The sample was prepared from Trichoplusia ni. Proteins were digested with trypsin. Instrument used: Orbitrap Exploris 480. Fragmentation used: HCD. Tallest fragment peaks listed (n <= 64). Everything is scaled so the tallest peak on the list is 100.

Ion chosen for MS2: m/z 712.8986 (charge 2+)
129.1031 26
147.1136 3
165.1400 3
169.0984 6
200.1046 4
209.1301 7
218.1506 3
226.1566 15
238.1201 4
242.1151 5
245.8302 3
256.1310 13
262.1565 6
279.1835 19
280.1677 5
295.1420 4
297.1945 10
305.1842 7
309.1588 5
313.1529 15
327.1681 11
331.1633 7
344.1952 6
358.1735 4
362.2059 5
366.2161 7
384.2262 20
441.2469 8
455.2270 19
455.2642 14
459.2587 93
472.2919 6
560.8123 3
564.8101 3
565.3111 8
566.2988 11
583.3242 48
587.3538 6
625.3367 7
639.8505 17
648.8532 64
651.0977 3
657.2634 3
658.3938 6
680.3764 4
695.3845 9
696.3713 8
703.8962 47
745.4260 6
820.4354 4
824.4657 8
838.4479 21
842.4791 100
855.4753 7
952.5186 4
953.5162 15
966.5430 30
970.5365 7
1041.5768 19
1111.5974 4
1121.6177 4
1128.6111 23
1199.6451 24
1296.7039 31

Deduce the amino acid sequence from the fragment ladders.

For the precursor at m/z 712.8986 in charge state 2+, the neutral mass is 1423.783 Da.

y series, read from the C-terminus, beginning at water plus a proton (19.018):
y1 147.1136: +128.0958 = K
y2 218.1506: +71.0370 = A
y3 305.1842: +87.0336 = S
y4 362.2059: +57.0217 = G
y5 459.2587: +97.0528 = P
y6 587.3538: +128.0951 = K
y7 658.3938: +71.0400 = A
y8 745.4260: +87.0322 = S
y9 842.4791: +97.0531 = P
y10 970.5365: +128.0574 = Q
y11 1041.5768: +71.0403 = A
y12 1128.6111: +87.0343 = S
y13 1199.6451: +71.0340 = A
y14 1296.7039: +97.0588 = P
Gap from the last y ion to MH+: 128.09 = K

b ions, from the N-terminus, starting at a proton (1.007):
b2 226.1566: +225.1493 = maybe K + P; order not shown
b3 297.1945: +71.0379 = A
b4 384.2262: +87.0317 = S
b5 455.2642: +71.0380 = A
b6 583.3242: +128.0600 = Q
b7 680.3764: +97.0522 = P
b9 838.4479: +158.0715 = maybe A + S, or G + T; order not shown
b10 966.5430: +128.0951 = K

The match is the peptide KPASAQPSAKPGSAK. Its calculated mass is 1423.778 Da.

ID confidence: 99%
Assignments:
* 842.48 = y9
* 459.26 = y5
* 648.85 = y14++
* 583.32 = b6
* 703.90 = precursor-H2O++
* 1296.70 = y14
* 966.54 = b10
* 129.10 = y1-H2O
* 1199.65 = y13
* 1128.61 = y12
* 838.45 = b9
* 384.23 = b4
* 455.23 = int(PASAQ)
* 1041.58 = y11
* 279.18 = b3-H2O
* 639.85 = b14++
* 226.16 = b2
* 953.52 = y10-NH3
* 313.15 = int(QPS)
* 455.26 = b5
* 256.13 = int(PAS)
* 566.30 = b6-NH3
* 327.17 = int(PASA)
* 297.19 = b3
* 565.31 = b6-H2O
* 441.25 = y5-H2O
* 824.47 = y9-H2O
* 970.54 = y10
* 305.18 = y3
* 209.13 = b2-NH3
* 366.22 = b4-H2O
* 169.10 = int(PA)
* 587.35 = y6
* 658.39 = y7
* 344.20 = y4-H2O
* 745.43 = y8
* 242.12 = int(PGS)
* 362.21 = y4
* 280.17 = b3-NH3
* 238.12 = int(PAS-H2O)
* 952.52 = y10-H2O
* 358.17 = int(ASAQ)
* 295.14 = int(QPS-H2O)
* 200.10 = int(AQ)
* 680.38 = b7
* 820.44 = b9-H2O
* 218.15 = y2
* 147.11 = y1
* 560.81 = b12++
* 564.81 = y12++